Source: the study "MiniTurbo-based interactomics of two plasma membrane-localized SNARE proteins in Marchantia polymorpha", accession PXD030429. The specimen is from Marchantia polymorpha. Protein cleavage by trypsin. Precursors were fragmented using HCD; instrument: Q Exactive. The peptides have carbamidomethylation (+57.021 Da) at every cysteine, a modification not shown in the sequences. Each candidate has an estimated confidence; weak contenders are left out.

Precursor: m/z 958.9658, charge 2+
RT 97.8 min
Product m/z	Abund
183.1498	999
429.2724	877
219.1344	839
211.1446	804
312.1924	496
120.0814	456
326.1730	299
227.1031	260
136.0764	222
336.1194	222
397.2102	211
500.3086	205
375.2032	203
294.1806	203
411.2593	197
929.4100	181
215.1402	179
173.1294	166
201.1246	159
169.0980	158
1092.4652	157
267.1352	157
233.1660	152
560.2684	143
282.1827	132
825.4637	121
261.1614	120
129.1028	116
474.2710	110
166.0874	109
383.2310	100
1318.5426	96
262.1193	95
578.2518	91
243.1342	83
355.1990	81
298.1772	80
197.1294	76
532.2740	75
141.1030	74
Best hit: YGDIEFGFYPEVAPITV
ID confidence: very strong, 99%
Modified residues: none | Formula: C93H129N17O27 | Calculated monoisotopic mass: 1915.9244 Da | Cleavages seen: 8 of 16 | Measured neutral mass: 1915.917 Da | Residues the ladder does not order: Y1-D3, I4-E5, F6-F8, P10-E11, P14-I15, T16-V17
Annotated peaks:
  120.0814 F immonium
  136.0764 Y immonium
  141.1030 int AP-28
  169.0980 int AP
  183.1498 int PI-28
  197.1294 int IT-18
  201.1246 y2-18
  211.1446 int PI
  215.1402 int IT
  219.1344 y2
  227.1031 int PE
  243.1342 int IE
  282.1827 int API
  294.1806 int PIT-18
  312.1924 int PIT
  326.1730 int PEV
  336.1194 b3
  383.2310 int APIT
  397.2102 int PEVA
  411.2593 y4-18
  429.2724 y4
  500.3086 y5
  578.2518 b5
  825.4637 y8
  929.4100 b8
  1092.4652 b9
  1318.5426 b11